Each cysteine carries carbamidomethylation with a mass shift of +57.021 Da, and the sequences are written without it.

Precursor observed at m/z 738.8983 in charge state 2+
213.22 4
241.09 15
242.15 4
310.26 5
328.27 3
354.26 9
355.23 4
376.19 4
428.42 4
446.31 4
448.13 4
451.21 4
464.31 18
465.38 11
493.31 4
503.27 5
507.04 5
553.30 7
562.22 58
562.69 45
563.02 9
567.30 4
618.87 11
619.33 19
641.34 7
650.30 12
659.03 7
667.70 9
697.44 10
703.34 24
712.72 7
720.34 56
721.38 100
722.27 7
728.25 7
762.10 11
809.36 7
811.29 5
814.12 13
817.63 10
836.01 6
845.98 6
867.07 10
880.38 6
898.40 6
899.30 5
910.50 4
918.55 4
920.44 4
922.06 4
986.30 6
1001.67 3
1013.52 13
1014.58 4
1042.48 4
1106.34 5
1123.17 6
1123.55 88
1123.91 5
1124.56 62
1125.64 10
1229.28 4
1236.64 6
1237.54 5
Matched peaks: 464.31 = y4, 650.30 = y5 +W, 898.40 = y7 +TF, 1123.55 = y9 +PQ, 562.69 = y9(2+), 1236.64 = y10 +L, 618.87 = y10(2+), 241.09 = b2 +[Delta:H(2)C(2)]-TL, 354.26 = b3 +L, 451.21 = b4 +P, 1013.52 = b8, 446.31 = y4-H2O, 880.38 = y7-H2O, 809.36 = b7-H2O, 213.22 = a2, 1014.58 = b8 13C, 1237.54 = y10 13C
Top candidate: [Delta:H(2)C(2)]-TLLPQTFWPYGK (confidence 80%)

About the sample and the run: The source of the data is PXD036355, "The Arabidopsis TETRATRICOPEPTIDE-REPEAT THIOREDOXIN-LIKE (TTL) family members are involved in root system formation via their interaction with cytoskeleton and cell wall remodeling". The biological source of the sample is Arabidopsis thaliana. Sample details: material: seedlings (2-week-old); extract: anti-GFP immunoprecipitate. Protease used: trypsin. These spectra were measured on Orbitrap Fusion. Fragment tolerance: 0.5 m/z.